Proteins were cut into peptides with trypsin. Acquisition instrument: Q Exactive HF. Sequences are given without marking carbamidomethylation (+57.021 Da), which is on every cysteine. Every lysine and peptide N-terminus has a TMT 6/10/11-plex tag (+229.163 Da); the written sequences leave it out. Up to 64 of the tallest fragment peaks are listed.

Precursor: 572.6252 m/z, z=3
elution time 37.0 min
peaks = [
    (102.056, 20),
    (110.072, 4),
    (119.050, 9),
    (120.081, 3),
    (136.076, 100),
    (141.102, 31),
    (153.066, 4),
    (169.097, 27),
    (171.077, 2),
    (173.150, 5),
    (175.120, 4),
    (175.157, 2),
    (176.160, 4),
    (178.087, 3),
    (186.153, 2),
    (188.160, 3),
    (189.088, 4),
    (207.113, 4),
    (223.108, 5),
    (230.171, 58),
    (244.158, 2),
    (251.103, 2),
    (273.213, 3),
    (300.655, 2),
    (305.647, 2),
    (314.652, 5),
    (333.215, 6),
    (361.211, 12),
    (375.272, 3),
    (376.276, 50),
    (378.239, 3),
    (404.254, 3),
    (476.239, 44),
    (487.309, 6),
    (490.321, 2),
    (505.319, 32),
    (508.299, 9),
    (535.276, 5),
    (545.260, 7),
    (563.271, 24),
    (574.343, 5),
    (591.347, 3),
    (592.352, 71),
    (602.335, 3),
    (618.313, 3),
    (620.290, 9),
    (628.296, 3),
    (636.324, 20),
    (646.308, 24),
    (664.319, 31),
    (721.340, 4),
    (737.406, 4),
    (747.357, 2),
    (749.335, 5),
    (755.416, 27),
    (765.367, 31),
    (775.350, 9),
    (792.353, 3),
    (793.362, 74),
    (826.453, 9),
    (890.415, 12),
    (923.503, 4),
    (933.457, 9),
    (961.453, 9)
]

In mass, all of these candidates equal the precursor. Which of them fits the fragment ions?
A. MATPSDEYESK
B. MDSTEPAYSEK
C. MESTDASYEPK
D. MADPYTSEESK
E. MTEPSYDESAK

Best fit: B
Matched b and y ions: 5 for A, 13 for B, 4 for C, 3 for D and 2 for E.

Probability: 99%
What each peak is: y1 376.28, y2 505.32, y3 592.35, y4 755.42, y5 826.45, y6 923.50, b1 361.21, b2 476.24, b3 563.27, b4 664.32, b5 793.36, b6 890.42, b7 961.45, y2-H2O 487.31, y2-H2O++ 244.16, y3-H2O 574.34, y4-H2O 737.41, b3-H2O 545.26, b4-H2O 646.31, b5-H2O 775.35, a1 333.22, a3 535.28, a4 636.32, a5 765.37, a7 933.46, internal-PA-CO 141.10, internal-PA 169.10, internal-ST-H2O 171.08, internal-ST 189.09, internal-YS-CO 223.11, internal-YS 251.10, immonium E 102.06, immonium Y 136.08, intact tag 230.17